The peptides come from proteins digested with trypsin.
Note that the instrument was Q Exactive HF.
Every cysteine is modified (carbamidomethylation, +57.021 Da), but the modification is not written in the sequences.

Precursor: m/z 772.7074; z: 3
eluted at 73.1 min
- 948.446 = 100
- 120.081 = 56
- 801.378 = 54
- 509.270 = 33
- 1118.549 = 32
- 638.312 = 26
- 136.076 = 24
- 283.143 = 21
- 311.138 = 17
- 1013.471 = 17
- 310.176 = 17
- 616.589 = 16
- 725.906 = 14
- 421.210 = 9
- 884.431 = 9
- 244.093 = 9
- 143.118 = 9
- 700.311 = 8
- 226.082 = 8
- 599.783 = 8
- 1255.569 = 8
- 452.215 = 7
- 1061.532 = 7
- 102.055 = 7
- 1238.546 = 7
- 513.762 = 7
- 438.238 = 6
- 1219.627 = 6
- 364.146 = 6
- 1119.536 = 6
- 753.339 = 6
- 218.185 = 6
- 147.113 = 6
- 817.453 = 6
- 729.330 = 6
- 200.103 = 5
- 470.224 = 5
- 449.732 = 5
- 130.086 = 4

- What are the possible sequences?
  N(deam)GPSLTEALENAGIFYEAQYK
Confidence: 0.98

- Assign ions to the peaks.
  102.055 -> E immonium | 120.081 -> F immonium | 130.086 -> y1-NH3 | 136.076 -> Y immonium | 147.113 -> y1 | 200.103 -> internal AQ | 226.082 -> internal EN-H2O | 244.093 -> internal EN | 283.143 -> internal FY-CO | 310.176 -> y2 | 311.138 -> internal FY | 421.210 -> y3-NH3 | 438.238 -> y3 | 452.215 -> b5-H2O | 470.224 -> b5 | 509.270 -> y4 | 638.312 -> y5 | 700.311 -> b7 | 753.339 -> b8-H2O | 801.378 -> y6 | 884.431 -> b9 | 948.446 -> y7 | 1013.471 -> b10 | 1061.532 -> y8 | 1118.549 -> y9 | 1238.546 -> b13-NH3 | 1255.569 -> b13

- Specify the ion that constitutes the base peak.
  The m/z 948.446 peak is y7, meaning the last 7 residues (FYEAQYK), charge 1+.

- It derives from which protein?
  Regulation of nuclear pre-mRNA domain-containing protein 2 (Rprd2, Q6NXI6), residues 281 to 301.

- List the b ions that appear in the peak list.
  b5, b7, b9, b10 and b13.